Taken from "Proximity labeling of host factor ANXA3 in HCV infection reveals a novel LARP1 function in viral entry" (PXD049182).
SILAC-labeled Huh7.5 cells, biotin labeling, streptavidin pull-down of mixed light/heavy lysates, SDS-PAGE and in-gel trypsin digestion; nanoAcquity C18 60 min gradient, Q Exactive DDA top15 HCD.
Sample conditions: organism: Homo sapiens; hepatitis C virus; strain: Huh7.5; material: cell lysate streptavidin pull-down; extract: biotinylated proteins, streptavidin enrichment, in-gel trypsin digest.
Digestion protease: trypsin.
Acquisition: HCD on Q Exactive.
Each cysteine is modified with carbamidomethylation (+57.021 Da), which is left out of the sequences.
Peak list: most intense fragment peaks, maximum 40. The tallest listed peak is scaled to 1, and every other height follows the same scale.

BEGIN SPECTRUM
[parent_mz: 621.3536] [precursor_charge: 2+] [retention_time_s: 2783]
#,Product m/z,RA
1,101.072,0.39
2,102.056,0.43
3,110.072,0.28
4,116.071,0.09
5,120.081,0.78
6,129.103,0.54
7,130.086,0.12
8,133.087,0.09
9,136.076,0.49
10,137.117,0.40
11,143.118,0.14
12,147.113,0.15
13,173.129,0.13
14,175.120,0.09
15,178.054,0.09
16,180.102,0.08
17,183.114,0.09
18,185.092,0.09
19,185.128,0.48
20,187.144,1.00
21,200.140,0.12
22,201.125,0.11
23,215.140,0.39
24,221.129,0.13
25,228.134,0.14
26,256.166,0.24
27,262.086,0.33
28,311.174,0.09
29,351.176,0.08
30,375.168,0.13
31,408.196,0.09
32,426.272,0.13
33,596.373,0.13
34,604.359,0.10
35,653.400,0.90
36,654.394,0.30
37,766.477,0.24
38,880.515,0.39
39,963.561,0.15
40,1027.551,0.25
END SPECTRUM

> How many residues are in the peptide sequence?
Number of residues: 12.

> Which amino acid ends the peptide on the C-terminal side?
R, arginine.

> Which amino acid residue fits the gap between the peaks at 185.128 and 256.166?
The step is 71.038; alanine (A) has residue mass 71.037 and matches it.

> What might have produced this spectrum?
1. TLM[+15.9949]NLGGLAVAR[+10.0083] (secure, 99%)

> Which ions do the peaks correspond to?
m/z 185.128: y1
m/z 187.144: a2
m/z 200.140: int(NL-CO)
m/z 215.140: b2
m/z 228.134: int(NL)
m/z 256.166: y2
m/z 262.086: int(M[+15.9949]N)
m/z 375.168: int(LM[+15.9949]N)
m/z 426.272: y4
m/z 596.373: y6
m/z 653.400: y7
m/z 766.477: y8
m/z 880.515: y9
m/z 963.561: y10-CH4SO
m/z 1027.551: y10

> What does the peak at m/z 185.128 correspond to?
m/z 185.128 = y1; the last residue (R), charge 1+.

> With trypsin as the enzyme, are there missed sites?
The peptide contains none.

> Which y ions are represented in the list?
y1, y2, y4, y6, y7, y8, y9 and y10.

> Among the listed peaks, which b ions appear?
b2.